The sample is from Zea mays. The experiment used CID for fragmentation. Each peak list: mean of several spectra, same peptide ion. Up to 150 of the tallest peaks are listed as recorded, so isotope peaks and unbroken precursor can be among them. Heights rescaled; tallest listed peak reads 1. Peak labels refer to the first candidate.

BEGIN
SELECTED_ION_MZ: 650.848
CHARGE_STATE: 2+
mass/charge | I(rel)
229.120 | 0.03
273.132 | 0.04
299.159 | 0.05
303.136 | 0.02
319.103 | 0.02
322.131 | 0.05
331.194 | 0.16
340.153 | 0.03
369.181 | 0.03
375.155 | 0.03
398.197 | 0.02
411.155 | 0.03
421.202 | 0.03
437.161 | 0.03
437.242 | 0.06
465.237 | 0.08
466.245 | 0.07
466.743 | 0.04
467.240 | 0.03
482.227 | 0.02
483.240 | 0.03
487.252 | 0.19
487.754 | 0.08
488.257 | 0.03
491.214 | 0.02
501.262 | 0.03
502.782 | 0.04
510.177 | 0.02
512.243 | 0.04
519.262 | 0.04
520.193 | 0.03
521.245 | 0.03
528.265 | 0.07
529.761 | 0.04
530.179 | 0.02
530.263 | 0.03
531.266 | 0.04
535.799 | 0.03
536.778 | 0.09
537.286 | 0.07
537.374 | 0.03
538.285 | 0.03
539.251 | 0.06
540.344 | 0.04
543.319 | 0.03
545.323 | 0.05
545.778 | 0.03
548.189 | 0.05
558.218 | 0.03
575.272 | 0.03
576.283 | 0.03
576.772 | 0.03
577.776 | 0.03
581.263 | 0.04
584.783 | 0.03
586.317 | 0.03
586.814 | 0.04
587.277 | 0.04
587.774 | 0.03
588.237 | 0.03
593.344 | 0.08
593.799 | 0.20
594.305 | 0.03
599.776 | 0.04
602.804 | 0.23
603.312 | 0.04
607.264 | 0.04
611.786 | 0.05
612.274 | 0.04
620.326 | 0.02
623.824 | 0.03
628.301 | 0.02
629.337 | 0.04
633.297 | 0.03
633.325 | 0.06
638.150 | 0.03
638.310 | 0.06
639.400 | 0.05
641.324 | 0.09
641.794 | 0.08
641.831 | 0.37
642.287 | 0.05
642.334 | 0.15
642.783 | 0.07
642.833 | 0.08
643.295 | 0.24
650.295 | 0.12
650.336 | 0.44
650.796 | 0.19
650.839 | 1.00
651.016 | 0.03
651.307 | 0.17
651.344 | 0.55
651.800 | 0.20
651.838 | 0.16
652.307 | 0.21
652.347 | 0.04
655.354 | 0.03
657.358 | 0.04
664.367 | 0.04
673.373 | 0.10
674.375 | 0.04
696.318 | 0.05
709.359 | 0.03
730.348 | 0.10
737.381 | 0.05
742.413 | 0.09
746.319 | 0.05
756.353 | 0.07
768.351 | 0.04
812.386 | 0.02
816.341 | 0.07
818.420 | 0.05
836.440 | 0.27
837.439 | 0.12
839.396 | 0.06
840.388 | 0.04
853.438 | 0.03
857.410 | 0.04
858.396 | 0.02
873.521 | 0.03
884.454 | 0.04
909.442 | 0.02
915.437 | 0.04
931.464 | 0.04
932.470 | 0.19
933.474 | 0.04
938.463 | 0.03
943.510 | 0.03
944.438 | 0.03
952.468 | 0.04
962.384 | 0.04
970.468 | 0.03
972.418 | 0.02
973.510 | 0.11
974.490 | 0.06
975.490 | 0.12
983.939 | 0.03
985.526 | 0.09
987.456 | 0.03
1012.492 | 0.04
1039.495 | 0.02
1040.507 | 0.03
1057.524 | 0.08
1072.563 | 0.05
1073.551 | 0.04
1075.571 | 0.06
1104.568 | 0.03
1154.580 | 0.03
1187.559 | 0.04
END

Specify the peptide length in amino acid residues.
11 residues long.

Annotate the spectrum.
- y3, 331.194
- y5, 545.323
- y6, 673.373
- y7, 836.440
- y8, 973.510
- y8++, 487.252
- y9, 1072.563
- y9++, 536.778
- y10++, 586.317
- b2, 229.120
- b4, 465.237
- b5, 628.301
- b6, 756.353
- b7, 857.410
- b8, 970.468
- b9, 1057.524
- b10, 1154.580
- y6-H2O, 655.354
- y7-H2O, 818.420
- y9-NH3++, 528.265
- b7-H2O, 839.396
- b7-NH3, 840.388
- b8-H2O, 952.468
- b9-H2O, 1039.495
- b9-NH3, 1040.507
- a4, 437.242
- p-H2O++, 641.831
- p++, 650.839
- y8++ iso1, 487.754
- y8++ iso2, 488.257
- y9++ iso1, 537.286
- y10++ iso1, 586.814
- p-H2O++ iso1, 642.334
- p-H2O++ iso2, 642.833
- p++ iso1, 651.344
- p++ iso2, 651.838
- p++ iso3, 652.347
- y6 iso1, 674.375
- y7 iso1, 837.439
- y9 iso1, 1073.551

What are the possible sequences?
EVVHYQTISPK
Match confidence: 99%

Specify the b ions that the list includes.
b2, b4, b5, b6, b7, b8, b9 and b10.

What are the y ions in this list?
y3, y5, y6, y7, y8, y9 and y10.